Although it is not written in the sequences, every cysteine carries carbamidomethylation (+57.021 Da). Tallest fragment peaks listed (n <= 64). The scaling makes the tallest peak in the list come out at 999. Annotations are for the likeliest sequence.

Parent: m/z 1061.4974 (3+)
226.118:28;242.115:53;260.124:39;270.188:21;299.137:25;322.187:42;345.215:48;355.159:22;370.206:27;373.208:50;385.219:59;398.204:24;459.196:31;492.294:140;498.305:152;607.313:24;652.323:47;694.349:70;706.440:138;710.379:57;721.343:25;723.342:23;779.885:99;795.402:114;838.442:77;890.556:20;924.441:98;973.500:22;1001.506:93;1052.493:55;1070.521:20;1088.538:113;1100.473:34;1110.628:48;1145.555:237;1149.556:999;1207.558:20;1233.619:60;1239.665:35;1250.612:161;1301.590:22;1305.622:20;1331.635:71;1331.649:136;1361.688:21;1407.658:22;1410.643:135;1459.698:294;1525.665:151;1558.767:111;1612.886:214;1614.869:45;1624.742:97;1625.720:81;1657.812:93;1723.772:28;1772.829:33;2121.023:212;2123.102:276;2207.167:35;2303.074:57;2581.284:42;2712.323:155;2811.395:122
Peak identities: 322.19 (y2); 492.29 (y4); 607.31 (y5); 694.35 (y6); 795.40 (y7); 398.20 (y7++); 924.44 (y8); 1052.49 (y9); 1149.56 (y10); 1250.61 (y11); 1410.64 (y12); 1525.67 (y13); 1624.74 (y14); 1723.77 (y15); 270.19 (b2); 385.22 (b3); 498.31 (b4); 710.38 (b6); 838.44 (b7); 1001.51 (b8); 1088.54 (b9); 1145.56 (b10); 1331.64 (b11); 1459.70 (b12); 1558.77 (b13); 779.89 (b13++); 1657.81 (b14); 1772.83 (b15); 1070.52 (b9-H2O); 721.34 (b12-H2O++); 226.12 (internal PQ); 355.16 (internal PQE); 459.20 (internal SGWQ)
First choice: RLDLPDQYSGWQVVDCTPQETSDGLFR
Certainty: almost certain
Could also be: none
PTMs: only the fixed ones
Molecular formula: C138H208N38O47S
Mass error: -2.2 ppm
Backbone bonds with an ion: 22 of 26
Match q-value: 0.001

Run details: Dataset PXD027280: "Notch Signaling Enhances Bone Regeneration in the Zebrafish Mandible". The sample was sourced from Danio rerio. The sample: material: regenerating mandible tissue. The protease used was trypsin. Note that the instrument was Q Exactive HF. The peak lists were processed by MaxQuant, which moves fragments of known charge to their 1+ m/z.